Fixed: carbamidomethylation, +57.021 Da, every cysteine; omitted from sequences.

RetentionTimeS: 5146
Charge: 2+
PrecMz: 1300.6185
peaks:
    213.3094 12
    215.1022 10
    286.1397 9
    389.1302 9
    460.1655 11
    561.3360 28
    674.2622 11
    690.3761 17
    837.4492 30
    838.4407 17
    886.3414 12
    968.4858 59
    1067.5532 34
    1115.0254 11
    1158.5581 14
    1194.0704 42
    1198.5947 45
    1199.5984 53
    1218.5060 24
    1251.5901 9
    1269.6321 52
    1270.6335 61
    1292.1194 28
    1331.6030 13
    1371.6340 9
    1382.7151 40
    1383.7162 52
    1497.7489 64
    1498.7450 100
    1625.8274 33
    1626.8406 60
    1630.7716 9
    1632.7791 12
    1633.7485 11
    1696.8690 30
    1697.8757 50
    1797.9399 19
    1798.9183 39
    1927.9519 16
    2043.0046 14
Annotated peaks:
ion	m/z
y5	561.34
y6	690.38
y7	837.45
y8	968.49
y9	1067.55
y10	1198.59
y11	1269.63
y12	1382.72
y13	1497.75
y14	1625.83
y15	1696.87
y16	1797.94
b2	215.10
b3	286.14
b7	674.26
b12	1218.51
b13	1331.60
b9-H2O	886.34
internal-SGED	389.13
y10 isotope	1199.60
y11 isotope	1270.63
y12 isotope	1383.72
y13 isotope	1498.75
y14 isotope	1626.84
y15 isotope	1697.88
Possible sequences:
- VDASGEDETAKDLAMVMFETATLR [confident, 99%]
Elemental formula: C109H178N28O41S2
Mass error: +3.0 ppm
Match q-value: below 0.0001
Neutral mass: 2599.222 Da
Stretches of unproven order: V1-D2, S4-D7, T20-R24

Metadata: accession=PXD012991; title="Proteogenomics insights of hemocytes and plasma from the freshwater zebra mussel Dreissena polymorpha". The sample was prepared from Dreissena polymorpha. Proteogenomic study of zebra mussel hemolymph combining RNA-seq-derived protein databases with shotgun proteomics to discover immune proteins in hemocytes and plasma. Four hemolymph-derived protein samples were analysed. For digestion, trypsin was used. Instrument of acquisition: Q Exactive.